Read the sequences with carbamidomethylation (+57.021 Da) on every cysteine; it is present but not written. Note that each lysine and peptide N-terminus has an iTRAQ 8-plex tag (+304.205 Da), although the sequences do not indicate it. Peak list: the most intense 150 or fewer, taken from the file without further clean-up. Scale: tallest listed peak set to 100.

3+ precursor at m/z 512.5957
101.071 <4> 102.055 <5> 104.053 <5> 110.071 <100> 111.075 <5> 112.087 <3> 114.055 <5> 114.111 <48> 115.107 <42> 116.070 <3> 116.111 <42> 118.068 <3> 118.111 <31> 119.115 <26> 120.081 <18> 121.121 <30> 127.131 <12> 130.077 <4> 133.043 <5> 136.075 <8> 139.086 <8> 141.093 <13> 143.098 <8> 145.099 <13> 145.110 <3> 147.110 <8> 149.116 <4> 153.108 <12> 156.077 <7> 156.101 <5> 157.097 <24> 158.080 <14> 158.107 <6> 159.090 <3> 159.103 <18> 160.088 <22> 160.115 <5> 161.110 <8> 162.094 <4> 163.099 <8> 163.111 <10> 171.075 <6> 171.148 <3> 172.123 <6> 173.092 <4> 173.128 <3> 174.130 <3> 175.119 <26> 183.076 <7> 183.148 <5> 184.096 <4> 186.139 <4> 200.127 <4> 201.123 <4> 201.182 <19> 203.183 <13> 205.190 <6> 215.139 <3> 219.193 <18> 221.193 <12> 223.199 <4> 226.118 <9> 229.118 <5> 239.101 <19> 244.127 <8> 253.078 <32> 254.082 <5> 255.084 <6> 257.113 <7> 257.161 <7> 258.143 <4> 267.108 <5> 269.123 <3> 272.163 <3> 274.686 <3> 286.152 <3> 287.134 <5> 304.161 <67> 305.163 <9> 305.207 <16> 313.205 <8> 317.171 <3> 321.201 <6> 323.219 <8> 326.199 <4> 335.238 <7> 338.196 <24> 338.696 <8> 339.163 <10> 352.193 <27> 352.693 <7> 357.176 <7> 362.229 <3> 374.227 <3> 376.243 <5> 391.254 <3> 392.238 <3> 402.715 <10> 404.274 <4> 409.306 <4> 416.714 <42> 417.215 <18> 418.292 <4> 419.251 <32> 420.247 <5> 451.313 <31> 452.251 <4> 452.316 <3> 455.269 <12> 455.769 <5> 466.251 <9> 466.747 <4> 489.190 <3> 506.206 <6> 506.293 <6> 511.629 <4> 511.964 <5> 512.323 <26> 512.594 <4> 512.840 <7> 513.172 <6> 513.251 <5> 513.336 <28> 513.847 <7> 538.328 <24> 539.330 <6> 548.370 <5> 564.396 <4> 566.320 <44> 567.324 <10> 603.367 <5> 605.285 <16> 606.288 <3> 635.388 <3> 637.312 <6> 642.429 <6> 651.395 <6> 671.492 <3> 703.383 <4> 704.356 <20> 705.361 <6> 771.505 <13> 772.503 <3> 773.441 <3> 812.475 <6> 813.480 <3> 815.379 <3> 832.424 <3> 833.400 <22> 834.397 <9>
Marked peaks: y1 at 175.12 | y2 at 304.16 | y5 at 605.29 | y6 at 704.36 | y7 at 833.40 | b1 at 419.25 | b2 at 566.32 | b3 at 703.38 | b3^2 at 352.19 | b4 at 832.42 | b4^2 at 416.71 | b5^2 at 466.25 | y2-18 at 286.15 | y2-17 at 287.13 | y4-17 at 489.19 | y7-18 at 815.38 | a1 at 391.25 | a2 at 538.33 | prec^3 at 512.59 | imm. E at 102.06 | imm. H at 110.07 | imm. R-17 at 112.09 | reporter at 114.11 | reporter at 115.11 | reporter at 116.11 | reporter at 118.11 | reporter at 119.12 | reporter at 121.12 | imm. H isotope at 111.08 | y2 isotope at 305.16 | b3^2 isotope at 352.69 | b4^2 isotope at 417.22 | a2 isotope at 539.33 | b2 isotope at 567.32 | y5 isotope at 606.29 | y6 isotope at 705.36 | y7 isotope at 834.40
Best candidate: NFHEVVSDER
Confidence: firm
Elemental formula: C59[13C]7H102N19[15N]O22; Share of listed intensity explained: 46%; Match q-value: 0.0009; Source protein: Protein disulfide-isomerase (C7M84_004883, A0A423TJ95); Taxon: Penaeus vannamei; Neutral mass: 1534.765 Da; Order taken from the database: V6-D8

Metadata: Organism of origin: Penaeus vannamei. Experimental condition: material: hepatopancreas; treatment: white spot syndrome virus infection; time: 12 h post infection. Proteins were digested with trypsin. The instrument used was Q Exactive HF.